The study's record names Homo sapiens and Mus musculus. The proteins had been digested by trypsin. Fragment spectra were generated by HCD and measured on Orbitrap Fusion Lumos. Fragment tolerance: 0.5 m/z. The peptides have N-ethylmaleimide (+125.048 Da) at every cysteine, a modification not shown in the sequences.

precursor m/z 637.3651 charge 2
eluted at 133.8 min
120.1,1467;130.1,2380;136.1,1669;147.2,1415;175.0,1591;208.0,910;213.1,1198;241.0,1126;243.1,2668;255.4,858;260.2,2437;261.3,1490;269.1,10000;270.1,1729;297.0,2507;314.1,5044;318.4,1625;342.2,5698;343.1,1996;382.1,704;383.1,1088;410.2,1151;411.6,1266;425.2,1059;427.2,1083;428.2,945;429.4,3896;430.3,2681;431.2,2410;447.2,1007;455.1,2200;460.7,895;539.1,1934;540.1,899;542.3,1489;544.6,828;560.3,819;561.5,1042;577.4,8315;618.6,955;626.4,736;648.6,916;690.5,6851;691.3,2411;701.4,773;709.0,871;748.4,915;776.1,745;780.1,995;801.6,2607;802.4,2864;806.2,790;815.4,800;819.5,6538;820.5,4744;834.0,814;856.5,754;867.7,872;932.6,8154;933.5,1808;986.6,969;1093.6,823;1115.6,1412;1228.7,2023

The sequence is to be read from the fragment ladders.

The 2+ precursor at m/z 637.3651 corresponds to a neutral mass of 1272.716 Da.

Here is the y series, read from the C-terminus and starting from water plus a proton (19.018):
y1 147.2: +128.2 = K/Q
y2 260.2: +113.0 = L/I
y4 430.3: +170.1 = a gap that fits A + V, or G + L/I (order open)
y5 577.4: +147.1 = F
y6 690.5: +113.1 = L/I
y7 819.5: +129.0 = E
y8 932.6: +113.1 = L/I
The whole peptide (MH+) lies 341.1 above the last y ion, matching a gap that fits C(+125.05) + L/I (order open)

b series | from N-terminus | start H+ (1.007):
b2 342.2: +341.2 = a gap that fits C(+125.05) + L/I (order open)
b3 455.1: +112.9 = L/I

Result: [341.2 Da]LELF[170.1 Da]L(K/Q), incomplete where a mass is shown. Mass does not tell L from I, so L stands for either.

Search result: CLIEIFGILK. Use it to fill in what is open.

C(+125.05)L weighs 341.141, for the gap of 341.2.
GI weighs 170.106, for the gap of 170.1.
Calculated mass 1272.715 Da; observed 1272.716 Da.

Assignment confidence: firm
Annotation:
- F immonium, 120.1
- y1-NH3, 130.1
- y1, 147.2
- y2, 260.2
- a2, 314.1
- b2, 342.2
- y7++, 410.2
- a3, 427.2
- y4, 430.3
- b3, 455.1
- y5, 577.4
- y6, 690.5
- y7, 819.5
- y8, 932.6
- y8 iso1, 933.5